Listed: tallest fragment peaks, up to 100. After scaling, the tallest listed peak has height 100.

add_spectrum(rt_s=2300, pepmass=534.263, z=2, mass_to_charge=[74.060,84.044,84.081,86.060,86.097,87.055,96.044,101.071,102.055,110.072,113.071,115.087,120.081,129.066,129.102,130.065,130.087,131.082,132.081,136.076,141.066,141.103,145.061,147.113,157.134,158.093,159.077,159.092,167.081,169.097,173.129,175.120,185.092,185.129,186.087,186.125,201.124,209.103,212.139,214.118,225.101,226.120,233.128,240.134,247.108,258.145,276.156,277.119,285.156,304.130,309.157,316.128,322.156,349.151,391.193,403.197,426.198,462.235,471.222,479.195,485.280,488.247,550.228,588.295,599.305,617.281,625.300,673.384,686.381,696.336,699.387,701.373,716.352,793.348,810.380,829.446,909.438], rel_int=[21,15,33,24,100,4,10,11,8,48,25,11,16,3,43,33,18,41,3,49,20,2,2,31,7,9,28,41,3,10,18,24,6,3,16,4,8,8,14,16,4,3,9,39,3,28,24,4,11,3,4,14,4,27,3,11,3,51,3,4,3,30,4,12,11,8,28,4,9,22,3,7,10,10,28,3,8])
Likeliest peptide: GTVNAYWEK, probability 99%
Mods: none
Calculated mass: 1066.5084 Da
Bond coverage: 7 of 8
Species: Toxoplasma gondii
Neutral mass: 1066.511 Da
Order taken from the database: G1-T2
Matched peaks:
- 74.060: immonium T
- 84.044: immonium E-H2O
- 84.081: immonium K-NH3
- 87.055: immonium N
- 102.055: immonium E
- 129.102: y1-H2O
- 130.087: y1-NH3
- 131.082: a2
- 136.076: immonium Y
- 141.066: b2-H2O
- 147.113: y1
- 159.077: b2
- 159.092: immonium W
- 240.134: b3-H2O
- 258.145: b3
- 276.156: y2
- 285.156: int. VNA
- 349.151: int. NAY
- 426.198: b5-NH3
- 462.235: y3
- 479.195: int. YWE
- 550.228: int. AYWE
- 625.300: y4
- 696.336: y5
- 793.348: y6-NH3
- 810.380: y6

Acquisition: Derived from Toxoplasma gondii RH. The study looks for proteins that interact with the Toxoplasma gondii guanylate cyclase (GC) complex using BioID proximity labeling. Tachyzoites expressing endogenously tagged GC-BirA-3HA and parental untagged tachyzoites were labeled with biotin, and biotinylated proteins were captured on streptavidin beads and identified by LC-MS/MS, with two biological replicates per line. Sample conditions: strain: RH; material: tachyzoites (purified from human foreskin fibroblasts); treatment: biotin 160 µM; time: 18 h; medium: D10 medium on human foreskin fibroblasts; extract: streptavidin pull-down of biotinylated proteins, on-bead trypsin digest. Proteolysis was carried out with trypsin. Instrument: Q Exactive.